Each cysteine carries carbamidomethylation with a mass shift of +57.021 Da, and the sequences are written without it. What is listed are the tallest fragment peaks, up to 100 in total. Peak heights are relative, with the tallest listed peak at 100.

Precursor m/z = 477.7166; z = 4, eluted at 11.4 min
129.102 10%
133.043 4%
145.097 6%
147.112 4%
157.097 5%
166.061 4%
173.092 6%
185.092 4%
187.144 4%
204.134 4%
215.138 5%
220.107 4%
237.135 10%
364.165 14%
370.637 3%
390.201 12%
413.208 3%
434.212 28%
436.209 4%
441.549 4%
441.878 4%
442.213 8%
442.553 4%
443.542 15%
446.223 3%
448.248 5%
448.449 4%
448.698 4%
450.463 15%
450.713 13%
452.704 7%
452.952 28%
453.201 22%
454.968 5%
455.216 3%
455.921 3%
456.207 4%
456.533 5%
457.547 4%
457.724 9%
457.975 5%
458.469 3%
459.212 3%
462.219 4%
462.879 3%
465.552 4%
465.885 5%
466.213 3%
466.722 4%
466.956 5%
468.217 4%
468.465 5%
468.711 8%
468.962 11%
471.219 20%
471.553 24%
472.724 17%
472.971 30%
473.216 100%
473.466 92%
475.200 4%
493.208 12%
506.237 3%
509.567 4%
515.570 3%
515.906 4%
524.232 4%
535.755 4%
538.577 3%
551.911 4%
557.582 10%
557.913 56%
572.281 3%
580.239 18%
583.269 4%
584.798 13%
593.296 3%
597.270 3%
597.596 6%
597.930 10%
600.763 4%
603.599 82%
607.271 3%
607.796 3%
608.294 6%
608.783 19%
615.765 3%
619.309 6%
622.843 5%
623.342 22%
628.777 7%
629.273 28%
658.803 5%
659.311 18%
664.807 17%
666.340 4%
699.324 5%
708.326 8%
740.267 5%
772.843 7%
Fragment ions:
y1-H2O: 129.10
immonium C(cam): 133.04
y1: 147.11
y2: 204.13
b2: 237.14
y3: 364.17
y6++: 370.64
b9+++: 390.20
b10+++: 443.54
y14++++: 452.95
y14++++ iso1: 453.20
precursor-H2O++++: 473.22
precursor-NH3++++: 473.47
y4-H2O: 475.20
y4: 493.21
b12+++: 515.57
b12+++ iso1: 515.91
y12+++: 524.23
y13+++: 557.91
y5: 580.24
b9++: 584.80
y14+++: 603.60
b10++: 664.81
b11-H2O++: 699.32
b11++: 708.33
y6: 740.27
b12++: 772.84
Match: VHTRERPYECSECGK
Confidence: 99%
Also possible: none close
Modifications: only the fixed ones | Elemental formula: C77H122N26O27S2 | Calculated mass: 1906.8414 Da | Precursor mass error: -2.2 ppm | Intensity explained: 52%

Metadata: The sample: run type: standard. The peptide ions were fragmented by HCD. The peptides are synthetic standards.